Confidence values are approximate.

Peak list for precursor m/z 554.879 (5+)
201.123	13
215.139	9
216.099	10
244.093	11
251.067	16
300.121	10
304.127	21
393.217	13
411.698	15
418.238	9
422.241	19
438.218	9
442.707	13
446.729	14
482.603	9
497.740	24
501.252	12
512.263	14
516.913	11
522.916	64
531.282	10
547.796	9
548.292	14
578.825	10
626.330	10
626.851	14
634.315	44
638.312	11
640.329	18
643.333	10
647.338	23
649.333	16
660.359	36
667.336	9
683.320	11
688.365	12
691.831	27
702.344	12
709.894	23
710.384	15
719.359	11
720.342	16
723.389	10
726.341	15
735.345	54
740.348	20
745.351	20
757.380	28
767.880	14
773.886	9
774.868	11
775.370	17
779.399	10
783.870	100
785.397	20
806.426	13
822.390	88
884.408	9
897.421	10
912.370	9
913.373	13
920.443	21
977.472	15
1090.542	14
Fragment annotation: {"y3+": 501.252, "y4+": 638.312, "y6+": 822.390, "y6++": 411.698, "y10++": 634.315, "y11++": 691.831, "y12++": 735.345, "y13++": 783.870, "y13+++": 522.916, "b2+": 201.123, "b6+": 643.333, "b7+": 757.380, "b8+": 920.443, "b10+": 1090.542, "y11-NH3++": 683.320, "y12-H2O++": 726.341, "y13-H2O++": 774.868, "y13-NH3++": 775.370, "b7-NH3+": 740.348, "internal PSD": 300.121}
First choice: LSDKQANYLGIPSDGPYKPSHYRY selected as M+1
Confidence in the match: 0.99
Calculated monoisotopic mass: 2768.3558 Da
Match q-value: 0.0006
Stretches of unproven order: L1-S2, D3-A6, L9-G10, G15-K18, P19-S20, Y22-Y24

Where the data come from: Species sampled: Pocillopora acuta. Proteins were cut into peptides with trypsin. Spectra were acquired by HCD fragmentation; the instrument was Q Exactive HF.